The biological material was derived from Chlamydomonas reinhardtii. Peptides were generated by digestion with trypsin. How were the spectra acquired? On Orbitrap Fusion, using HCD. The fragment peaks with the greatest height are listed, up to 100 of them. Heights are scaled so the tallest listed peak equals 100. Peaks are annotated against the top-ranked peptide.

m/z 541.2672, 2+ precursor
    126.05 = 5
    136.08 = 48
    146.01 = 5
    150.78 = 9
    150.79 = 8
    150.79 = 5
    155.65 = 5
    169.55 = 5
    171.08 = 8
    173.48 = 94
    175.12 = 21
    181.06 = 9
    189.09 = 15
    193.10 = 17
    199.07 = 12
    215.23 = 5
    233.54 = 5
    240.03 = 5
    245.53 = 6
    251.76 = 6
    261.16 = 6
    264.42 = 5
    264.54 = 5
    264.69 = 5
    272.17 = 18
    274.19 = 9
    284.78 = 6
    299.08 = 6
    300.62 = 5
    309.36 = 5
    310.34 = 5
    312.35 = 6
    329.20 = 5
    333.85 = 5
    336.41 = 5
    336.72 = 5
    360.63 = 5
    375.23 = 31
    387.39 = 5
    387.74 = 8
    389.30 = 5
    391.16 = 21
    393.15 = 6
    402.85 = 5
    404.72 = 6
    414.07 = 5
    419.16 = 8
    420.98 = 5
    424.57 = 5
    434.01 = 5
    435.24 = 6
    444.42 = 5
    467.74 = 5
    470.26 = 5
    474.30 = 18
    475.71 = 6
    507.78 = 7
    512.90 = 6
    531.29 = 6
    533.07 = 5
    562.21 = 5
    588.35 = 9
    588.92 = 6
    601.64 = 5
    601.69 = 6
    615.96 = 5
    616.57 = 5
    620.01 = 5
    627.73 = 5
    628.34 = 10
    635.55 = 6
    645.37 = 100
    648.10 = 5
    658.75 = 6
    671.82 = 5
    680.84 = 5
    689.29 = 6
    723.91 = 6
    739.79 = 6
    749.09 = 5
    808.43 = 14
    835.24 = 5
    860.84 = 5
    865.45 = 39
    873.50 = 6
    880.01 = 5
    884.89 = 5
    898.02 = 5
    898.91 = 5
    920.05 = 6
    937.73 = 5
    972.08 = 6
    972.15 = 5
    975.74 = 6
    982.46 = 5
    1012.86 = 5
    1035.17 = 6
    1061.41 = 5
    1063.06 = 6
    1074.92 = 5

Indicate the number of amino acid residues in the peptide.
Length: 10 residues.

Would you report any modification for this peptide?
No, none to report.

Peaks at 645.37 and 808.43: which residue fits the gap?
The residue matching the gap of 163.06 is tyrosine (Y), residue mass 163.06.

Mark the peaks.
175.12 = y1 +R; 274.19 = y2 +V; 375.23 = y3 +T; 474.30 = y4 +V; 588.35 = y5 +N; 645.37 = y6 +G; 808.43 = y7 +Y; 404.72 = y7++; 865.45 = y8 +G; 628.34 = y6-NH3; 467.74 = y9-H2O++; 199.07 = b2-H2O; 419.16 = b4-H2O; 689.29 = b7-H2O; 189.09 = a2; 136.08 = imm. Y

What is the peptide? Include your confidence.
ESGYGNVTVR
Probability correct: 0.99
Not ruled out: none